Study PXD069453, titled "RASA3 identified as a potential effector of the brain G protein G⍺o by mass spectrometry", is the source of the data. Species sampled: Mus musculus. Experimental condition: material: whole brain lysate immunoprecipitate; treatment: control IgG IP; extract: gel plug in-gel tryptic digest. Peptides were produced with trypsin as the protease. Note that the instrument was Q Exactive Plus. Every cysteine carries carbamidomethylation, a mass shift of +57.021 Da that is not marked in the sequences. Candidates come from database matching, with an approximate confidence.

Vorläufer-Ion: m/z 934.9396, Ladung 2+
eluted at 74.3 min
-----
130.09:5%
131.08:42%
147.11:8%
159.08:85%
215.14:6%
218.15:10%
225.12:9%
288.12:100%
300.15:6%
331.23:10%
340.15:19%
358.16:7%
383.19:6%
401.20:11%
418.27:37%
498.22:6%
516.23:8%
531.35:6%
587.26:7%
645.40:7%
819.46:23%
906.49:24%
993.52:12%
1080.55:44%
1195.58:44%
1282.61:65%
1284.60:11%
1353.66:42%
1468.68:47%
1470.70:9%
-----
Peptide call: SAELDASDSSSSSNLSLAK (very strong)
PTMs: none
Elemental formula: C74H125N21O35
Theoretical neutral mass: 1867.8647 Da
Mass error: -0.0 ppm
Share of listed intensity explained: 94%
Protein: MAP/microtubule affinity-regulating kinase 3 (Mark3, Q03141)
Protein positions: 368-386
Species: Mus musculus
Residues whose order the peaks leave open: S1-A2
Assigned peaks: [(147.11, "y1"), (218.15, "y2"), (331.23, "y3"), (418.27, "y4"), (531.35, "y5"), (645.40, "y6"), (819.46, "y8"), (906.49, "y9"), (993.52, "y10"), (1080.55, "y11"), (1195.58, "y12"), (1282.61, "y13"), (1353.66, "y14"), (1468.68, "y15"), (159.08, "b2"), (288.12, "b3"), (401.20, "b4"), (516.23, "b5"), (587.26, "b6"), (130.09, "y1-NH3"), (383.19, "b4-H2O"), (498.22, "b5-H2O"), (131.08, "a2"), (340.15, "int(ELD-H2O)"), (358.16, "int(ELD)")]